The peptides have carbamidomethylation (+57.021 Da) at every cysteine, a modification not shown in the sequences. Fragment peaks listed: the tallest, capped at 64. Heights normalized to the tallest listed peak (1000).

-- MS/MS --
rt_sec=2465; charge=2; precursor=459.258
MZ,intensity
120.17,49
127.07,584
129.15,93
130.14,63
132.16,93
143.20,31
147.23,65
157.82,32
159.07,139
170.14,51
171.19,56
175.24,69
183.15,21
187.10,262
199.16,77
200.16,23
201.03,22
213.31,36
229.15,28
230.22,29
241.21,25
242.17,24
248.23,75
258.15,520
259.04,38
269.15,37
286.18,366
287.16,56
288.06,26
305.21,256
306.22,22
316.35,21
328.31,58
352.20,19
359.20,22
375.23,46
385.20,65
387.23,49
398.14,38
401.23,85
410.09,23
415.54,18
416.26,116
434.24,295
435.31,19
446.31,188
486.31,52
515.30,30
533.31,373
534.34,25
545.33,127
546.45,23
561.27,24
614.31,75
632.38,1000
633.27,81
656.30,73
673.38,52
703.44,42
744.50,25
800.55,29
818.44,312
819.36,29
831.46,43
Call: VWVVEGTK
Conf.: 99%
Mods: none | Formula: C43H68N10O12 | Monoisotopic mass: 916.5018 Da | Backbone bonds with an ion: 7 of 7 | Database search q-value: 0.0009 | Precursor neutral mass: 916.501 Da | Residues whose order the peaks leave open: none
Ions assigned: {"y6": 632.38, "a2": 258.15, "y5": 533.31, "b2": 286.18, "y7": 818.44, "y4": 434.24, "y3": 305.21, "immonium W": 159.07, "y4-H2O": 416.26, "y1-H2O": 129.15, "y6 iso1": 633.27, "y6-H2O": 614.31, "y2": 248.23, "b3": 385.20, "y1": 147.23, "y5-H2O": 515.30, "y7-H2O": 800.55, "y7 iso1": 819.36, "y2-H2O": 230.22, "y5 iso1": 534.34, "y4 iso1": 435.31}

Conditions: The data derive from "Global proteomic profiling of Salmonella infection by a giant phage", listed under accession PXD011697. Organism(s): Salmonella phage SPN3US. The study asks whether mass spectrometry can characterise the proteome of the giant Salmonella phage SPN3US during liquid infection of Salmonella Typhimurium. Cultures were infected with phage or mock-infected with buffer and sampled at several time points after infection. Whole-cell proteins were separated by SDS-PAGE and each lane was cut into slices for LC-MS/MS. Conditions of this sample: material: cells; medium: M9CA medium with glucose. Proteins were proteolysed with trypsin. Instrument: Orbitrap Fusion Lumos. MS2 resolution: low (0.5 m/z tolerance).